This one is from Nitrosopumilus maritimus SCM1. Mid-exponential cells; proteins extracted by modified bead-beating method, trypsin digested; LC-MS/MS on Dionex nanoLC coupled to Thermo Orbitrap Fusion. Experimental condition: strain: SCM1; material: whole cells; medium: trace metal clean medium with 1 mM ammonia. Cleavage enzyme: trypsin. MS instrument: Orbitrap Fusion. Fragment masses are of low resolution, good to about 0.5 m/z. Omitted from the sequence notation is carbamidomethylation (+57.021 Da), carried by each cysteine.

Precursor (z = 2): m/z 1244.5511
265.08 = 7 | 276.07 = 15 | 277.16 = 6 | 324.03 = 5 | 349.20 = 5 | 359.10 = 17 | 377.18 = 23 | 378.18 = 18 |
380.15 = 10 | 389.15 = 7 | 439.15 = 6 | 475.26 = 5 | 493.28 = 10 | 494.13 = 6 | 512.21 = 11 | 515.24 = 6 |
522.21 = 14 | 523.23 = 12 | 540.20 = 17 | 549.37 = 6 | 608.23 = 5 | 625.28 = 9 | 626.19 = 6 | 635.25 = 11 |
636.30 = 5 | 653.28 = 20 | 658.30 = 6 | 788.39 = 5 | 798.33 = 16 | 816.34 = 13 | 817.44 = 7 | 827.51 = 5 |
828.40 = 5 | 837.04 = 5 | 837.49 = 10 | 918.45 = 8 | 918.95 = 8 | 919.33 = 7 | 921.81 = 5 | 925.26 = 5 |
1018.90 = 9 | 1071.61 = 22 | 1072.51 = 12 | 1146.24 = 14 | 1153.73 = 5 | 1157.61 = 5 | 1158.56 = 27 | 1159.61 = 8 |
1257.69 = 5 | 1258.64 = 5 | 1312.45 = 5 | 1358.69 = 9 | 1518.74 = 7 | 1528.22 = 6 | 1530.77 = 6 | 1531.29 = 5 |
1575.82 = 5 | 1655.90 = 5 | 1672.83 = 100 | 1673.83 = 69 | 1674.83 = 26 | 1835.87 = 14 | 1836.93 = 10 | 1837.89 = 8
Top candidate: CDTYLYPGCTVSPFYDSLMAK
Confidence in the match: 0.99
Not ruled out: none in contention
Formula: C111H162N24O35S3
Backbone bonds with an ion: 13 of 20
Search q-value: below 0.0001
Protein: Carbamoyl-phosphate synthase L chain ATP-binding (Nmar_0273, A9A341)
Protein positions: 368-388
Peaks accounted for:
- 276.07: b(2)
- 359.10: b(3)-18
- 377.18: b(3)
- 512.21: a(4)
- 522.21: b(4)-18
- 540.20: b(4)
- 549.37: y(5)
- 625.28: a(5)
- 635.25: b(5)-18
- 636.30: b(5)-18+i
- 653.28: b(5)
- 798.33: b(6)-18
- 816.34: b(6)
- 817.44: b(6)+i
- 827.51: y(7)
- 837.04: y(15)(2+)
- 918.45: y(16)(2+)
- 1071.61: y(9)
- 1072.51: y(9)+i
- 1158.56: y(10)
- 1159.61: y(10)+i
- 1257.69: y(11)
- 1258.64: y(11)+i
- 1312.45: b(11)-18
- 1358.69: y(12)
- 1518.74: y(13)
- 1575.82: y(14)
- 1655.90: y(15)-17
- 1672.83: y(15)
- 1673.83: y(15)+i
- 1835.87: y(16)
- 1836.93: y(16)+i